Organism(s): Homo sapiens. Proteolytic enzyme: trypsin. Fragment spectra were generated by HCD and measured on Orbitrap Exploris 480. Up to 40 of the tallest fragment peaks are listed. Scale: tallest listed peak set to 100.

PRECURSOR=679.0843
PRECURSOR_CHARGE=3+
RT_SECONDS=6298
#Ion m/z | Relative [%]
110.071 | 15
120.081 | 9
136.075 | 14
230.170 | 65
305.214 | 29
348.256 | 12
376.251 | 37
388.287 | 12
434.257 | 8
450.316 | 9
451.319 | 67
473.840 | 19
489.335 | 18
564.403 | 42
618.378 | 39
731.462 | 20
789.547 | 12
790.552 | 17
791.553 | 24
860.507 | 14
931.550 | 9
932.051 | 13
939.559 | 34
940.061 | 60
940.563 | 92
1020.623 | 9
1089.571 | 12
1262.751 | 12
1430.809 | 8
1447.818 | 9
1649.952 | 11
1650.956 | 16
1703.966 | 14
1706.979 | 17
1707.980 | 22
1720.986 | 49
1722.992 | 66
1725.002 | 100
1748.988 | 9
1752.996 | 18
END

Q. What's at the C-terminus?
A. K = lysine.

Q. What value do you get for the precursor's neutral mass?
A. Applying (m/z − 1.00728) × 3 yields 2034.231 Da.

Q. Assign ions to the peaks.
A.
305.214 → tag ion
348.256 → a1
376.251 → b1
451.319 → y1
473.840 → y5^2
489.335 → b2
564.403 → y2
618.378 → b3
731.462 → b4
860.507 → b5
1089.571 → b7

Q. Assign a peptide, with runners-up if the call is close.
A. [TMTpro]-ALELENDRLLLK[TMTpro] (0.99)

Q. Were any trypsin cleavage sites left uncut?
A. 1 found, after R8.

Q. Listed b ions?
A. b1, b2, b3, b4, b5 and b7.